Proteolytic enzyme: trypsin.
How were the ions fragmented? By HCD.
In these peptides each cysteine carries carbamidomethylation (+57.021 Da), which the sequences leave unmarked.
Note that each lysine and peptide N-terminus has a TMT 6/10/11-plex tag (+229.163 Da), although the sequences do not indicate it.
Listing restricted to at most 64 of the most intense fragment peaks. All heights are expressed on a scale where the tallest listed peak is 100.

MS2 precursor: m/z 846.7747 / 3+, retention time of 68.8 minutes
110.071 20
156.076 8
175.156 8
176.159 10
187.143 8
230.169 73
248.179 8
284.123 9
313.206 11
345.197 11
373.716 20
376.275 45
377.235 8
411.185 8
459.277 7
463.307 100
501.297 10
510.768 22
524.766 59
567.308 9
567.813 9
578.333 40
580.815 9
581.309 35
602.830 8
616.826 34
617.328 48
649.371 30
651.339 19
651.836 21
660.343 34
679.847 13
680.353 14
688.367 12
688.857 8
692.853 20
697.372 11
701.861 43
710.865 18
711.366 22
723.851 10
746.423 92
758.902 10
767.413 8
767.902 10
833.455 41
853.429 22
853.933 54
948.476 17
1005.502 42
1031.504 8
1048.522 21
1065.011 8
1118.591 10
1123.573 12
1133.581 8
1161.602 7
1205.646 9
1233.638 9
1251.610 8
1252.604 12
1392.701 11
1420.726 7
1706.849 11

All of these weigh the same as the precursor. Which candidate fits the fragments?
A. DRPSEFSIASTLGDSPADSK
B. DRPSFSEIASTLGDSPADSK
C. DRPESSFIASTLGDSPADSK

The answer is B. Compare the matched b and y ions: 22 for A, 24 for B and 22 for C.

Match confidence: 99%
Peak labels: 376.275 -> y1, 463.307 -> y2, 578.333 -> y3, 649.371 -> y4, 746.423 -> y5, 373.716 -> y5²⁺, 833.455 -> y6, 948.476 -> y7, 1005.502 -> y8, 1118.591 -> y9, 1706.849 -> y15, 853.933 -> y15²⁺, 345.197 -> b1, 501.297 -> b2, 1048.522 -> b7, 524.766 -> b7²⁺, 1161.602 -> b8, 581.309 -> b8²⁺, 616.826 -> b9²⁺, 660.343 -> b10²⁺, 1420.726 -> b11, 710.865 -> b11²⁺, 767.413 -> b12²⁺, 853.429 -> b14²⁺, 680.353 -> y12-H2O²⁺, 1031.504 -> b7-NH3, 651.339 -> b10-H2O²⁺, 701.861 -> b11-H2O²⁺, 284.123 -> internal-PAD, 230.169 -> intact tag, 617.328 -> b9²⁺+i, 651.836 -> b10-H2O²⁺+i, 711.366 -> b11²⁺+i